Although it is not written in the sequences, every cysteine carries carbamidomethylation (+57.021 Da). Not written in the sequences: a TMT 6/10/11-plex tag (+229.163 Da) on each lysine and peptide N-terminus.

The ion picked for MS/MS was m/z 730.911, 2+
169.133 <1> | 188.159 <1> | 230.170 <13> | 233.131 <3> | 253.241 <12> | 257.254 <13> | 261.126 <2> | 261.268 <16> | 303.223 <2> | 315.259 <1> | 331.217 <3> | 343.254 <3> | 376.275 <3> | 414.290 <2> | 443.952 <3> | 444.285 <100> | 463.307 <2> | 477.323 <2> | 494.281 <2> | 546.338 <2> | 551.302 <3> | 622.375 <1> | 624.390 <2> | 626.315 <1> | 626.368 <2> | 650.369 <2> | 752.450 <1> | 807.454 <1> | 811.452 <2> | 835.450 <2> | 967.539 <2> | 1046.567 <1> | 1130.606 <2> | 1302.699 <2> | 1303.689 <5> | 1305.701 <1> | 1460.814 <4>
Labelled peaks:
* 376.275 = y(1) +K
* 463.307 = y(2) +S
* 626.368 = y(3) +Y
* 811.452 = y(5) +GQ
* 967.539 = y(7) +GV
* 1130.606 = y(8) +Y
* 331.217 = b(1) +T
* 494.281 = b(2) +Y
* 551.302 = b(3) +G
* 650.369 = b(4) +V
* 835.450 = b(6) +GQ
* 303.223 = a(1)
* 622.375 = a(4)
* 807.454 = a(6)
* 1460.814 = parent
* 230.170 = tag ion
Call: TYGVGQYSK
Estimated probability: 90%
PTMs: only the fixed ones
Calculated monoisotopic mass: 1459.8077 Da
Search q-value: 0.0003
Protein match: 26S proteasome regulatory subunit 7 (MGAL_10B022921, A0A8B6D816)

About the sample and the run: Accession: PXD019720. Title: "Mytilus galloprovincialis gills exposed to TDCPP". Species of origin: Mytilus galloprovincialis. Recorded for this sample: run type: fraction series; material: gills; mixed conditions: control, solvent control (acetone) and TDCPP 10 µg/L at 7 and 28 days; extract: high pH reversed-phase peptide fraction; fraction: fraction 5. Peptides were generated by digestion with trypsin. Tandem mass spectra were obtained on LTQ Orbitrap Elite.